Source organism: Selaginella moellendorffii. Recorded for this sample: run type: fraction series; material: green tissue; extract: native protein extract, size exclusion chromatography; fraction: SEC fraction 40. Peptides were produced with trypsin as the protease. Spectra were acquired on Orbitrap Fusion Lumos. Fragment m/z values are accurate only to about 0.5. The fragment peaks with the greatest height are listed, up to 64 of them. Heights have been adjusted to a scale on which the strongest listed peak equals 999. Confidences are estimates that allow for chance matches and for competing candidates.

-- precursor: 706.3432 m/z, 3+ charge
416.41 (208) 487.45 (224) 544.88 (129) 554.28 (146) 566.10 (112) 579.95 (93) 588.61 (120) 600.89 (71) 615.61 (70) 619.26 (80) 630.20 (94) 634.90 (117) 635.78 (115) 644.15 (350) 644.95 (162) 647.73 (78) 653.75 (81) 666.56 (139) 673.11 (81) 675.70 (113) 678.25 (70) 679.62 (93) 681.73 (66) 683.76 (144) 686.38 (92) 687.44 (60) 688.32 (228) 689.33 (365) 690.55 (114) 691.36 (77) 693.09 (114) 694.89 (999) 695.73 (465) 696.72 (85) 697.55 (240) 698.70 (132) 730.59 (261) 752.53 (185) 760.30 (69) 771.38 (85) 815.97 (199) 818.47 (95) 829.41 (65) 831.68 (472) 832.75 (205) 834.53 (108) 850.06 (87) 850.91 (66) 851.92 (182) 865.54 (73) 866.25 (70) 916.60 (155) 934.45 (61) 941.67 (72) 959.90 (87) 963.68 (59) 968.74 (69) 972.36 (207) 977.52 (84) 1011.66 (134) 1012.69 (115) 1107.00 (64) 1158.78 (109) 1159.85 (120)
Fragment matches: 416.41 is y3 +QLR, 487.45 is y4 +A, 615.61 is y5 +Q, 730.59 is y6 +D, 831.68 is y7 +T, 554.28 is y9++ +FQ, 1011.66 is b8, 1158.78 is b9 +F, 579.95 is b9++, 644.15 is b10++ +Q, 815.97 is b13++ +TDQ, 972.36 is b16++ +AQL, 941.67 is y8-H2O, 832.75 is y7 13C
Putative peptide: SYDVHVYFFQTDQAQLR
Assignment confidence: 99%
Modifications: none | Chemical formula: C97H137N25O29 | Calculated mass: 2116.0014 Da | Precursor mass error: +3.0 ppm | Bond coverage: 8 of 16 | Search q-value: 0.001 | Neutral mass: 2116.008 Da | Order not shown by the fragments: S1-F8, Q15-L16